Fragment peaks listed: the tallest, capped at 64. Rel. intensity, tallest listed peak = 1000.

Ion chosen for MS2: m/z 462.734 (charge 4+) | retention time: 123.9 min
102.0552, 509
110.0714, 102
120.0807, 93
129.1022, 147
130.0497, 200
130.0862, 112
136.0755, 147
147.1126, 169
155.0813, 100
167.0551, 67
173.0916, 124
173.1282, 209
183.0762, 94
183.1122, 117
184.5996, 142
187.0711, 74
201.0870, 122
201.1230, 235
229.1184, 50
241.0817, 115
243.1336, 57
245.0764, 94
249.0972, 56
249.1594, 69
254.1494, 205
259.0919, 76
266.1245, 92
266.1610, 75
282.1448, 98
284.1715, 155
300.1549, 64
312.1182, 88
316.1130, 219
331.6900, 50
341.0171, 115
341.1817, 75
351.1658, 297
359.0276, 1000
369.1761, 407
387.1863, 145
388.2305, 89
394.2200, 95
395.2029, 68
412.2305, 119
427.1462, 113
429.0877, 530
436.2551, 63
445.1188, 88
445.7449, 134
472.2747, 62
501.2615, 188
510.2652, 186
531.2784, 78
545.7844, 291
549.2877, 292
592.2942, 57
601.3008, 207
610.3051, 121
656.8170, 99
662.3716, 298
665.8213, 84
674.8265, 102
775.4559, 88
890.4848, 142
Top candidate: EGISLEEAEDILHQHK
Match confidence: 0.99
Modified residues: none; Chemical formula: C79H126N22O29; Calculated mass: 1846.9061 Da; Share of listed intensity explained: 63%; Backbone bonds with an ion: 14 of 15; Order not fixed by the main ion series: E1-G2
Peaks accounted for: y1 at 147.11, y2 at 284.17, y3 at 412.23, y4 at 549.29, y5 at 662.37, y5(2+) at 331.69, y6 at 775.46, y6(2+) at 388.23, y7 at 890.48, y7(2+) at 445.74, y8(2+) at 510.27, y9(2+) at 545.78, y10(2+) at 610.31, y11(2+) at 674.83, b2 at 187.07, b3 at 300.15, b4 at 387.19, y1-H2O at 129.10, y1-NH3 at 130.09, y2-H2O at 266.16, y3-H2O at 394.22, y3-NH3 at 395.20, y4-H2O at 531.28, y8-H2O(2+) at 501.26, y10-H2O(2+) at 601.30, y11-H2O(2+) at 665.82, b3-H2O at 282.14, b4-H2O at 369.18, a1 at 102.06, internal-EA-CO at 173.09, internal-IS-CO at 173.13, internal-EA-H2O at 183.08, internal-IS-H2O at 183.11, internal-EA at 201.09, internal-IS at 201.12, internal-DI at 229.12, internal-EE-H2O at 241.08, internal-LE at 243.13, internal-ED at 245.08, internal-EE at 259.09, internal-HQ at 266.12, internal-AED at 316.11, immonium H at 110.07

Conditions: The sample under study is from Nautilia sp. PV-1. Protein cleavage by trypsin. Instrument = Q Exactive HF.